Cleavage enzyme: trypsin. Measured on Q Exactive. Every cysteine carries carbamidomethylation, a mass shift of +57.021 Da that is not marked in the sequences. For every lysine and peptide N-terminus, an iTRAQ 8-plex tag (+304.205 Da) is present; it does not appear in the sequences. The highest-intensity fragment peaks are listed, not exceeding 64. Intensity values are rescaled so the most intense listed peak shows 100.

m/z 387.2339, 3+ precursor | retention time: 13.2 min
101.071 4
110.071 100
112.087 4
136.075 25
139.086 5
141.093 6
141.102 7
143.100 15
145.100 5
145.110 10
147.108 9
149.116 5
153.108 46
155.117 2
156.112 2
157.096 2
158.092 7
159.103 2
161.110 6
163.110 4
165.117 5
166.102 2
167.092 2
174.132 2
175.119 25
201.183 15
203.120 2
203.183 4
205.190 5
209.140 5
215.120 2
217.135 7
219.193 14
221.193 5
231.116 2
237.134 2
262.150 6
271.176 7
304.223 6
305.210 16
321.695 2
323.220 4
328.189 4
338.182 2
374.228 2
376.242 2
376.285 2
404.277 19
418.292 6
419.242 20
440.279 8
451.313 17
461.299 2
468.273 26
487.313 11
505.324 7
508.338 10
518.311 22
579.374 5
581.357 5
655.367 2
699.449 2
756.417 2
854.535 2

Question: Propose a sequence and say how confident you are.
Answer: VTHVMIR (strong)

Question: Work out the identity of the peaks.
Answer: 110.071 (H immonium) | 112.087 (R-NH3 immonium) | 158.092 (y1-NH3) | 175.119 (y1) | 271.176 (y2-NH3) | 305.210 (cleaved tag) | 321.695 (b3²⁺) | 328.189 (y5²⁺) | 338.182 (THV internal) | 376.285 (a1) | 404.277 (b1) | 419.242 (y3) | 487.313 (b2-H2O) | 505.324 (b2) | 518.311 (y4) | 655.367 (y5) | 756.417 (y6)